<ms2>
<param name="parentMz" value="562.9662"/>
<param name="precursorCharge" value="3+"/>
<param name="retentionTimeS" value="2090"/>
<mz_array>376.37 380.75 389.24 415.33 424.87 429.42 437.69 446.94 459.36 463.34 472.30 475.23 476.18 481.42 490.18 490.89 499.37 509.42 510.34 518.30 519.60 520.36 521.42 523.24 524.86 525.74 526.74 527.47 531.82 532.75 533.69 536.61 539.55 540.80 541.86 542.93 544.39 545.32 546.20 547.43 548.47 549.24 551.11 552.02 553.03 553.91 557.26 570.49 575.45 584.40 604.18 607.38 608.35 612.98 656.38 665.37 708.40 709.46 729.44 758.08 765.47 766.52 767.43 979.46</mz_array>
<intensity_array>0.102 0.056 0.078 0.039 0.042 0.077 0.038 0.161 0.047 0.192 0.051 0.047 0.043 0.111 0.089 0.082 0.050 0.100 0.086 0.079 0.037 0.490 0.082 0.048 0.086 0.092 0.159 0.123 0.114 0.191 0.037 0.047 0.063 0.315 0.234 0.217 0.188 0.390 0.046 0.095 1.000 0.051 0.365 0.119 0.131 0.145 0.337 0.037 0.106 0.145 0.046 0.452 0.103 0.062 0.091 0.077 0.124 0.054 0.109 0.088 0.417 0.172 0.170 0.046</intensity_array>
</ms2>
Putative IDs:
- [+229.1629]-RASC[+57.0215]TSSTSGSK[+229.1629] 99%
Modified residues: a TMT 6/10/11-plex tag on the N-terminus, carbamidomethylation on C4 and a TMT 6/10/11-plex tag on K12
Theoretical neutral mass: 1685.8772 Da
Precursor mass error: -0.3 ppm
Intensity explained: 38%
Source protein: Glycogen [starch] synthase, muscle (GYS1, P13807)
Organism: Homo sapiens
Neutral mass: 1685.877 Da
Order not fixed by the main ion series: R1-S3, C4-S6
Fragment ions:
y3: 520.36
y4: 607.38
p-H2O^3: 557.26
b8^2: 540.80
y2: 463.34
b3: 544.39
b6^2: 446.94
b9^2: 584.40
y5: 708.40
b8-H2O^2: 531.82
b7-H2O^2: 481.42
b9-H2O^2: 575.45
y4 iso1: 608.35
y1: 376.37
b11^2: 656.38
b7^2: 490.18
y3 iso1: 521.42
a2: 429.42
b10^2: 612.98
y5 iso1: 709.46
b7: 979.46

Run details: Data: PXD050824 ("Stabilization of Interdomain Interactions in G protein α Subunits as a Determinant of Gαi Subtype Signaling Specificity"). Source organism: Homo sapiens. Protease used: trypsin. Mass spectrometer: Orbitrap Fusion. Fragmentation method: CID. The fragment scans are low resolution (about ±0.5 m/z).